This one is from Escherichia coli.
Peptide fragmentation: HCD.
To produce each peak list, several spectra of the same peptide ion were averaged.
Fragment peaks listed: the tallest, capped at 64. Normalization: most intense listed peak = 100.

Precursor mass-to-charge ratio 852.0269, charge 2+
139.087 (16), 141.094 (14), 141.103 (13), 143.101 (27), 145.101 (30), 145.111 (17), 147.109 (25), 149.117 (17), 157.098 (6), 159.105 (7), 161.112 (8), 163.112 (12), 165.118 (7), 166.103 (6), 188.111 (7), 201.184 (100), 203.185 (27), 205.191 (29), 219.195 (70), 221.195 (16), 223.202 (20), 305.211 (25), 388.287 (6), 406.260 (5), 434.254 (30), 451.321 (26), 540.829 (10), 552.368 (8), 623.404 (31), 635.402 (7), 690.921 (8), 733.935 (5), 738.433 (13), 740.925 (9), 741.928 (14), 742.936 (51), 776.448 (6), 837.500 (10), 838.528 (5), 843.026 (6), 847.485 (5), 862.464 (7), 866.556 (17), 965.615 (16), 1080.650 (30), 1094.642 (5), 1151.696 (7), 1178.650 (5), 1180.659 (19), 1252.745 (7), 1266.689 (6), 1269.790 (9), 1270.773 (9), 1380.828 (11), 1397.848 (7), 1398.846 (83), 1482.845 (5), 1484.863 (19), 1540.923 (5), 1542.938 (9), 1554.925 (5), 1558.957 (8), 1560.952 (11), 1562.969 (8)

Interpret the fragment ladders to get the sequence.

Precursor m/z 852.0269 at 2+ works out to 1702.039 Da neutral mass.

With water plus a proton (19.018) as the starting point, the y ladder from the C-terminus reads:
y1 451.321: +432.303 = K(+304.21)
y2 552.368: +101.047 = T
y3 623.404: +71.036 = A
y4 738.433: +115.029 = D
y5 837.500: +99.067 = V
y6 1269.790: +432.290 = K(+304.21)
How far from the last y ion to MH+? 433.26 = E with the terminal +304.21

b series | from N-terminus | start H+ (1.007):
b1 434.254: +433.247 = E with the terminal +304.21
b2 866.556: +432.302 = K(+304.21)
b3 965.615: +99.059 = V
b4 1080.650: +115.035 = D
b5 1151.696: +71.046 = A
b6 1252.745: +101.049 = T
Between the last b ion and the whole peptide (MH+ - H2O): 432.29 = K(+304.21)

The matched peptide reads [iTRAQ8plex]-EK[iTRAQ8plex]VDATK[iTRAQ8plex] and has a calculated mass of 1702.039 Da.

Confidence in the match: secure
Interpreted peaks:
  305.211 whole tag
  406.260 a(1)
  434.254 b(1)
  451.321 y(1)
  540.829 b(4)(2+)
  552.368 y(2)
  623.404 y(3)
  635.402 y(6)(2+)
  738.433 y(4)
  837.500 y(5)
  843.026 precursor-H2O(2+)
  866.556 b(2)
  965.615 b(3)
  1080.650 b(4)
  1151.696 b(5)
  1252.745 b(6)
  1269.790 y(6)
  1270.773 y(6) 13C